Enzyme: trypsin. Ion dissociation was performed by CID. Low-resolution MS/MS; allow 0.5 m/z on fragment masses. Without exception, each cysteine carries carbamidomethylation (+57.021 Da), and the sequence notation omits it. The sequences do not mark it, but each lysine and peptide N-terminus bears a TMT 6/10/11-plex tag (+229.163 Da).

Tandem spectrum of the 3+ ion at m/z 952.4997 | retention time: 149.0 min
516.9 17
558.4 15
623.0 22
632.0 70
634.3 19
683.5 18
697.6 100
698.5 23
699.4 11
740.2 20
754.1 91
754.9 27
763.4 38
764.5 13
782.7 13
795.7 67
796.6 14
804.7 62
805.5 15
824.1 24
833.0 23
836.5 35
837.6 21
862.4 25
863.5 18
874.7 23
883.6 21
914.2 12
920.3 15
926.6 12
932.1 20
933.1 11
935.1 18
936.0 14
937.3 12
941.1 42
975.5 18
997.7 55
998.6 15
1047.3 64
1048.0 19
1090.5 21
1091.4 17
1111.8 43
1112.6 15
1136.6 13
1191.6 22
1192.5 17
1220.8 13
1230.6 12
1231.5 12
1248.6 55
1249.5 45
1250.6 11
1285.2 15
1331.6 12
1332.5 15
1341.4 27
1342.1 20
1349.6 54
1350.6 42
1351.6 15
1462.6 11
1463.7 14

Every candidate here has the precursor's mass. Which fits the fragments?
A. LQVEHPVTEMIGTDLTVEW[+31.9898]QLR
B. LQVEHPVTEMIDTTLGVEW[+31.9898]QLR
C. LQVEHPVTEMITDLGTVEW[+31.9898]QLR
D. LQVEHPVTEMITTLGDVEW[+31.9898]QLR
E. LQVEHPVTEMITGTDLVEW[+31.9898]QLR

Pick E, LQVEHPVTEMITGTDLVEW[+31.9898]QLR. Matched b and y ions: 20 for A, 17 for B, 19 for C, 19 for D and 25 for E.

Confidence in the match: 85%
Explained peaks: 516.9 b7++, 632.0 b9++, 634.3 y4, 697.6 b10++, 754.1 b11++, 763.4 y5, 764.5 y5 13C, 795.7 y20+++ or b12-H2O++, 804.7 b12++, 824.1 b13-H2O++, 833.0 b13++, 836.5 b5, 837.6 b5 13C, 862.4 y6, 863.5 y6 13C, 874.7 b14-H2O++, 883.6 b14++, 932.1 b15-H2O++, 941.1 b15++, 975.5 y7, 997.7 b16++, 1047.3 b17++, 1090.5 y8, 1091.4 y8 13C, 1111.8 b18++, 1191.6 y9, 1192.5 y9 13C, 1220.8 b19++, 1230.6 y10-H2O, 1231.5 y10-NH3, 1248.6 y10, 1249.5 y10 13C, 1341.4 b21++, 1349.6 y11, 1350.6 y11 13C, 1462.6 y12